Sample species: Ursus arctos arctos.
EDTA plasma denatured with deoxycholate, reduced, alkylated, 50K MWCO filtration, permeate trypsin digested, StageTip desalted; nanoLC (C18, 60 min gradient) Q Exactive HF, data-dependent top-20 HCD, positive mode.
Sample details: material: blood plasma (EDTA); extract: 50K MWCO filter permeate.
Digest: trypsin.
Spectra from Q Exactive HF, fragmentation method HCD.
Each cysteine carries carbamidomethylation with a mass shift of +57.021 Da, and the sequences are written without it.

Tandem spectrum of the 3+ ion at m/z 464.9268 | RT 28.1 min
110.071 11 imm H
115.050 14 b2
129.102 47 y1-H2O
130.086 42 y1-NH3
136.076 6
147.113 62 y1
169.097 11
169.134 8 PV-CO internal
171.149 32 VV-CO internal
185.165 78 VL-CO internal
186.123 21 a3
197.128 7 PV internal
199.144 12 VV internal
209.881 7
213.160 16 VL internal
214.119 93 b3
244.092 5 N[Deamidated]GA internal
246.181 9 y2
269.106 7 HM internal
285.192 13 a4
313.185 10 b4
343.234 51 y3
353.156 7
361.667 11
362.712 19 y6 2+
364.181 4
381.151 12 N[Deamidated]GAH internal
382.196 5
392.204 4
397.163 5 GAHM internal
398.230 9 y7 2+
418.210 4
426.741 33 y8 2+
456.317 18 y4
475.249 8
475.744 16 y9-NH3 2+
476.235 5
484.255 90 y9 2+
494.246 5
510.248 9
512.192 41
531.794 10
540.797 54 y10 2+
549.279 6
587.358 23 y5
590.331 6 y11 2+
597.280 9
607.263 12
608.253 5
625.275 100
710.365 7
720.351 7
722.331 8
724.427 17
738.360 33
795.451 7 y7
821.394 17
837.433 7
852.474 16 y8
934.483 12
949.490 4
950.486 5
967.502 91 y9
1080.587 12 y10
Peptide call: GGVVLN[Deamidated]GAHMLPVK (99%)
Modifications: deamidation on N6 | Explained intensity: 71% | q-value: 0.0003 | Observed mass: 1391.759 Da